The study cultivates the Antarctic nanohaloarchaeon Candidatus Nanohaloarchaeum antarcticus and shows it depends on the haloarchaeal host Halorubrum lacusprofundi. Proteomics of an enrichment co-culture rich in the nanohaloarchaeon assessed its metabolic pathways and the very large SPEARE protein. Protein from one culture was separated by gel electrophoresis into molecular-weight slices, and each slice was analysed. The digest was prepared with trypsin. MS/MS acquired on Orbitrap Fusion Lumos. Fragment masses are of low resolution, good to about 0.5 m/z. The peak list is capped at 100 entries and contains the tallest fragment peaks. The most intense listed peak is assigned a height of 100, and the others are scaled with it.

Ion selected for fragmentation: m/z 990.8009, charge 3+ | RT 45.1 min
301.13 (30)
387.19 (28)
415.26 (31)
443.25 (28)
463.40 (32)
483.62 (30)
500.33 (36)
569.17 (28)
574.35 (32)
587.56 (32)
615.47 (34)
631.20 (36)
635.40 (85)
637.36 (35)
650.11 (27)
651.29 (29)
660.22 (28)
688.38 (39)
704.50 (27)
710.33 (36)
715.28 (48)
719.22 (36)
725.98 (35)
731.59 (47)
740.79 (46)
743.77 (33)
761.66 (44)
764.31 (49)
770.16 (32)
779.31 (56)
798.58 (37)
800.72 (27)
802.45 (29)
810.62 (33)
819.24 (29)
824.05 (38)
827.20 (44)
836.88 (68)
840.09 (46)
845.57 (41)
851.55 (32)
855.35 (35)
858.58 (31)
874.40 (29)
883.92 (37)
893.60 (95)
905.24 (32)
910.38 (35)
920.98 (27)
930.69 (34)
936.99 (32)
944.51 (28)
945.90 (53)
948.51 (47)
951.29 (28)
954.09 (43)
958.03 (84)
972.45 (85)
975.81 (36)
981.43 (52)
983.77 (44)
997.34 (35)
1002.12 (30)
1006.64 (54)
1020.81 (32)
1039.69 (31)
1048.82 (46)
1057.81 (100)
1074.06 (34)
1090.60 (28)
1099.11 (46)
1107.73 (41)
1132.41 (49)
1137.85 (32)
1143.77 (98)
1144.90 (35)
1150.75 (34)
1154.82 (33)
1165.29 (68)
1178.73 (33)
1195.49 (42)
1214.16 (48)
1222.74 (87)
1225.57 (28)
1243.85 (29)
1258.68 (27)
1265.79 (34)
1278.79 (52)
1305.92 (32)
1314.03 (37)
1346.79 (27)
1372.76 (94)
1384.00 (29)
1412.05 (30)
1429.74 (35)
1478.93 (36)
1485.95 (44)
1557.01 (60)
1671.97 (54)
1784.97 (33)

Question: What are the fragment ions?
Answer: 635.40 y5, 893.60 y7 +EE, 1006.64 y8 +L, 1143.77 y9 +H, 1258.68 y10 +D, 1372.76 y11 +N, 1485.95 y12 +I, 1557.01 y13 +A, 779.31 y13^2+, 1671.97 y14 +D, 836.88 y14^2+, 1784.97 y15 +L, 1057.81 y18^2+ +EAE, 1278.79 y22^2+, 415.26 b4, 1039.69 b19^2+, 1144.90 y9 M+1

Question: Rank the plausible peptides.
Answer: LGEDLDDVEAELDAINDHLEELEAFR
Chance of being right: 99%
Also possible: none

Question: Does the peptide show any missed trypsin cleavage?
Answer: No missed cleavages.

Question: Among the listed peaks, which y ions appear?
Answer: y5, y7, y8, y9, y10, y11, y12, y13, y14, y15, y18 and y22.